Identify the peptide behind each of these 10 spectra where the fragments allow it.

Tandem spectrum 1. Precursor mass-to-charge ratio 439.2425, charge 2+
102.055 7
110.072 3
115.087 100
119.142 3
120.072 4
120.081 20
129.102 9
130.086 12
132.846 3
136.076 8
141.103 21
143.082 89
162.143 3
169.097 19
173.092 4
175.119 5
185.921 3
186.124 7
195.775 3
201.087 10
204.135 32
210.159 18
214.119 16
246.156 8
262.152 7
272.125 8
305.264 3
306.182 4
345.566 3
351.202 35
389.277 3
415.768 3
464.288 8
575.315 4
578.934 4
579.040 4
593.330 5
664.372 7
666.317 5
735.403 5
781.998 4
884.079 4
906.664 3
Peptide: unidentified

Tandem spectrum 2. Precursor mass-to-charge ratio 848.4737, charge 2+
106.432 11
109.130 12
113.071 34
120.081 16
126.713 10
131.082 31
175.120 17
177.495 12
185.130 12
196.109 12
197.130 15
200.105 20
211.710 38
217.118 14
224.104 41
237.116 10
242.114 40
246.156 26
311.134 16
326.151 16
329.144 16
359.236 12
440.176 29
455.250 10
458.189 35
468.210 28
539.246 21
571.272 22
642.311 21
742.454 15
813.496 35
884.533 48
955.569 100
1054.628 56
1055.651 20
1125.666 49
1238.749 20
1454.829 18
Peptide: [Acetyl]-AQSELAVAAAQLAAIAR (0.85) / anything else (0.15)
Modifications: acetylation on the N-terminus
From protein: ATP synthase epsilon chain (atpC, Q0K5M8)
Peak labels:
  175.120 y1+
  185.130 int(LA)
  200.105 int(AQ)
  224.104 b2-H2O+
  242.114 b2+
  246.156 y2+
  311.134 b3-H2O+
  329.144 b3+
  359.236 y3+
  440.176 b4-H2O+
  458.189 b4+
  571.272 b5+
  642.311 b6+
  742.454 y7+
  813.496 y8+
  884.533 y9+
  955.569 y10+
  1054.628 y11+
  1125.666 y12+
  1238.749 y13+
  1454.829 y15+

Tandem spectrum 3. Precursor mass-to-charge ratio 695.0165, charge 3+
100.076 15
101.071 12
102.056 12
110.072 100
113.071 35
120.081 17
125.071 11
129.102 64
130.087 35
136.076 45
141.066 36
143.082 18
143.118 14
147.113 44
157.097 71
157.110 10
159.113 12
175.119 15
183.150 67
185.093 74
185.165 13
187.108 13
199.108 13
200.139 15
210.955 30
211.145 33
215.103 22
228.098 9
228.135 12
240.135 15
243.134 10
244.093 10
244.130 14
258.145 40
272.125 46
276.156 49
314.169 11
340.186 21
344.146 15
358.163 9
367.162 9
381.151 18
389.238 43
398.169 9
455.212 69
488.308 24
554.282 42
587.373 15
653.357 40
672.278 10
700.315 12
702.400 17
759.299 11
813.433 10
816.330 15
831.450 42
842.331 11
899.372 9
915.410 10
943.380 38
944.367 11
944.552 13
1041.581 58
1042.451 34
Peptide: [Delta:H(2)C(2)]-TGSSGFHQDVPLEDVVIEK (0.85) / anything else (0.15)
Modifications: an acetaldehyde adduct on the N-terminus
From protein: Peptidyl-prolyl cis-trans isomerase (ppiB, Q0KCB2)
Peak labels:
  100.076 a1+
  101.071 Imm-Q
  102.056 Imm-E
  110.072 Imm-H
  120.081 Imm-F
  129.102 y1-H2O+
  130.087 y1-NH3+
  147.113 y1+
  157.097 a2+
  183.150 int(PL-CO)
  185.093 b2+
  187.108 int(DV-CO)
  211.145 int(PL)
  215.103 int(DV)
  243.134 int(LE)
  244.093 int(QD)
  244.130 a3+
  258.145 y2-H2O+
  272.125 b3+
  276.156 y2+
  314.169 int(DVV)
  340.186 int(PLE)
  344.146 int(EDV)
  358.163 int(LED)
  381.151 int(HQD)
  389.238 y3+
  398.169 b5-H2O+
  455.212 int(PLED)
  488.308 y4+
  554.282 int(PLEDV)
  587.373 y5+
  700.315 b7+
  702.400 y6+
  813.433 y7-H2O+
  831.450 y7+
  943.380 b9+
  1041.581 y9+
  1042.451 b10+

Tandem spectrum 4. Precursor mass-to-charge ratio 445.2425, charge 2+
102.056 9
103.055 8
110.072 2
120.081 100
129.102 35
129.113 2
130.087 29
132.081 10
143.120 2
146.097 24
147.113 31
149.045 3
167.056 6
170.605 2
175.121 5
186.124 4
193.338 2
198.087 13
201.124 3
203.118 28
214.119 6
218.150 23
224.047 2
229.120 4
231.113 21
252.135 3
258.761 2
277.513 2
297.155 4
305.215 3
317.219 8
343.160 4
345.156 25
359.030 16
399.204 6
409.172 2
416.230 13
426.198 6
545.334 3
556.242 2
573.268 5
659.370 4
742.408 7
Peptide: [Delta:H(2)C(2)]-FGNVEVAK (0.70) / anything else (0.30)
Peak labels:
  102.056 Imm-E
  120.081 Imm-F
  129.102 y1-H2O+
  130.087 y1-NH3+
  146.097 a1+
  147.113 y1+
  186.124 int(NV-CO)
  201.124 y2-NH3+
  203.118 a2+
  214.119 int(NV)
  218.150 y2+
  229.120 int(VE)
  231.113 b2+
  317.219 y3+
  343.160 int(NVE)
  345.156 b3+
  545.334 y5+
  556.242 b5-NH3+
  573.268 b5+
  659.370 y6+

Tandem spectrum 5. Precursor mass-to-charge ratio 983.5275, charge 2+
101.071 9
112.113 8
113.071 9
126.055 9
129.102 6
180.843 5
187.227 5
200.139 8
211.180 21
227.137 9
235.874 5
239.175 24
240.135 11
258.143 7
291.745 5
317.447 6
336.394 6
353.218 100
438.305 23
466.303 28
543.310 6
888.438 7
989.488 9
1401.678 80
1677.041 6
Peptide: [Delta:H(2)C(2)]-VLNIVPSLDTPVC[Carbamidomethyl]QASAR (0.40) / anything else (0.60)
Peak labels:
  101.071 Imm-Q
  211.180 a2+
  239.175 b2+
  353.218 b3+
  438.305 a4+
  466.303 b4+
  888.438 y8+
  989.488 y9+
  1401.678 y13+

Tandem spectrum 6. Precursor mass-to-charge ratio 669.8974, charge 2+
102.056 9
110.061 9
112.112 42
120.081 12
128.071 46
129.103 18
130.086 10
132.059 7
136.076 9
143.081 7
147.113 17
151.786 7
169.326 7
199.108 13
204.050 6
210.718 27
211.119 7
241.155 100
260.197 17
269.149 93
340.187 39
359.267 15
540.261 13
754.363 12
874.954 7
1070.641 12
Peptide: [Delta:H(2)C(2)]-LEAAEVDLLVLK (0.85) / anything else (0.15)
Modifications: an acetaldehyde adduct on the N-terminus
From protein: Large ribosomal subunit protein uL15 (rplO, Q0K638)
Peak labels:
  102.056 Imm-E
  112.112 a1+
  129.103 y1-H2O+
  130.086 y1-NH3+
  143.081 int(AA)
  147.113 y1+
  241.155 a2+
  260.197 y2+
  269.149 b2+
  340.187 b3+
  359.267 y3+
  540.261 b5+
  754.363 b7+
  1070.641 y10+

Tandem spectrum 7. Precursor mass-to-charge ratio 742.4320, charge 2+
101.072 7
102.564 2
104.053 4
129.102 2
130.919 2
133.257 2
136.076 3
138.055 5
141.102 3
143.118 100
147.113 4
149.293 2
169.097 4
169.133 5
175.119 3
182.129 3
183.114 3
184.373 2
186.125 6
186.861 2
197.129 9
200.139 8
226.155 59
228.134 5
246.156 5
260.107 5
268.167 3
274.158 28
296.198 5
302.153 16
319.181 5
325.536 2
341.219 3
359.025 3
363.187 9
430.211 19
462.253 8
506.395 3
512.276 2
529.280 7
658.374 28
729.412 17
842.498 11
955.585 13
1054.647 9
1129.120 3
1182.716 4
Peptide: [Carbamidomethyl]-LMQVLLAPVVSEK (0.70) / anything else (0.30)
Peak labels:
  101.072 Imm-Q
  104.053 Imm-M
  129.102 y1-H2O+
  141.102 int(AP-CO)
  143.118 a1+
  147.113 y1+
  169.097 int(AP)
  169.133 int(PV-CO)
  197.129 int(PV)
  200.139 int(QV-CO)
  228.134 int(QV)
  260.107 int(MQ)
  268.167 int(APV)
  274.158 a2+
  296.198 int(PVV)
  302.153 b2+
  341.219 int(QVL)
  363.187 y3+
  430.211 b3+
  462.253 y4+
  529.280 b4+
  658.374 y6+
  729.412 y7+
  842.498 y8+
  955.585 y9+
  1054.647 y10+
  1182.716 y11+

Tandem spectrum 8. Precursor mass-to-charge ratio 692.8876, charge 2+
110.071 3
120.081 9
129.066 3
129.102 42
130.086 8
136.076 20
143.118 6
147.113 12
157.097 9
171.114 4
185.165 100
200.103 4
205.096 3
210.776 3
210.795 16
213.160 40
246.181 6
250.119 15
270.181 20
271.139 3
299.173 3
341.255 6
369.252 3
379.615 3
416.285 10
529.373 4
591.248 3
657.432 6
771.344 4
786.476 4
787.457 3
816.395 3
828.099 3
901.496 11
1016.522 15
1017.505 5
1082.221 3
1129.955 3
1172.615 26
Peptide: LVGVDN[Deamidated]EQLGIVK (0.95)
Modifications: deamidation on N6
From protein: Translation initiation factor IF-3 (infC, A0AAE5ZCV1)
Peak labels:
  129.102 y1-H2O+
  130.086 y1-NH3+
  143.118 int(LG-CO)
  147.113 y1+
  157.097 int(VG)
  171.114 int(LG)
  185.165 a2+
  213.160 b2+
  246.181 y2+
  270.181 b3+
  299.173 int(QLG)
  341.255 y3-H2O+
  369.252 b4+
  416.285 y4+
  529.373 y5+
  657.432 y6+
  786.476 y7+
  901.496 y8+
  1016.522 y9+
  1172.615 y11+

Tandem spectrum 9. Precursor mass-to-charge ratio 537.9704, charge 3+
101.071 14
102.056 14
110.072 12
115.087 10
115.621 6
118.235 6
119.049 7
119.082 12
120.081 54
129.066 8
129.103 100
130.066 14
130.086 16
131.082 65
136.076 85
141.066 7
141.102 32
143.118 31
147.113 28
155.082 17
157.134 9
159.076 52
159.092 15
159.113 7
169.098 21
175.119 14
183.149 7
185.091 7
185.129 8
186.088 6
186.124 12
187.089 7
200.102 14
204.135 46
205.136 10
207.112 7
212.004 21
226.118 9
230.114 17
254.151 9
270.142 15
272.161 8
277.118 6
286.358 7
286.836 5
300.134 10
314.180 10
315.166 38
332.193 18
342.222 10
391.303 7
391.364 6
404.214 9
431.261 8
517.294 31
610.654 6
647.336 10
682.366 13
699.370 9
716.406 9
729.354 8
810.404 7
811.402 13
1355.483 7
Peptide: GKRPGWLTQALAQ[Deamidated]GK (0.40) / anything else (0.60)
Peak labels:
  101.071 Imm-Q
  129.103 y1-H2O+
  130.086 y1-NH3+
  147.113 y1+
  159.092 Imm-W
  169.098 b2-NH3+
  186.124 b2+
  204.135 y2+
  205.136 y2+ iso1
  315.166 y3-H2O+
  342.222 b3+
  404.214 y4+
  517.294 y5+
  682.366 b6+
  699.370 y7-NH3+
  716.406 y7+

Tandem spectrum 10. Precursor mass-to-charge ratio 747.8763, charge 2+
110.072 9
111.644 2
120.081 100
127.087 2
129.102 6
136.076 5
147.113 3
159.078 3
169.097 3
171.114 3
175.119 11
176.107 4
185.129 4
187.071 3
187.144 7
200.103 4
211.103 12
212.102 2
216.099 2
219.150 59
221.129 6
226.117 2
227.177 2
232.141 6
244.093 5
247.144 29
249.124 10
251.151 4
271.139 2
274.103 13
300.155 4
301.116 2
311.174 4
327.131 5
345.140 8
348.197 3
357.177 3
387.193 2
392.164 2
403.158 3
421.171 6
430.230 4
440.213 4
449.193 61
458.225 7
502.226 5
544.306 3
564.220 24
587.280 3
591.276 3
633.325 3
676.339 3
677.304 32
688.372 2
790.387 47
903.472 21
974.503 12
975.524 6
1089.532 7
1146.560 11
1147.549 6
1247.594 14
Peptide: VFTGDALLIDGC[Carbamidomethyl]GR via the M+1 peak (0.99)
Modifications: carbamidomethylation on C12
From protein: MBL fold metallo-hydrolase (H16_A3623, Q0K5P1)
Peak labels:
  120.081 Imm-F
  159.078 int(TG)
  175.119 y1+
  185.129 int(AL)
  187.071 int(DA)
  219.150 a2+
  221.129 int(FT-CO)
  227.177 int(LL)
  232.141 y2+
  244.093 int(GDA)
  247.144 b2+
  249.124 int(FT)
  274.103 int(TGD)
  300.155 int(DAL)
  345.140 int(TGDA)
  348.197 b3+
  357.177 int(GDAL)
  421.171 int(FTGD)
  449.193 y4+
  502.226 b5-H2O+
  564.220 y5+
  591.276 b6+
  677.304 y6+
  790.387 y7+
  903.472 y8+
  974.503 y9+
  1089.532 y10+
  1146.560 y11+
  1247.594 y12+

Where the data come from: Origin (species): Cupriavidus necator H16. enzyme=trypsin. Mass spectrometer: Q Exactive HF. Fragments with a clear isotope pattern were recalculated as singly charged ions.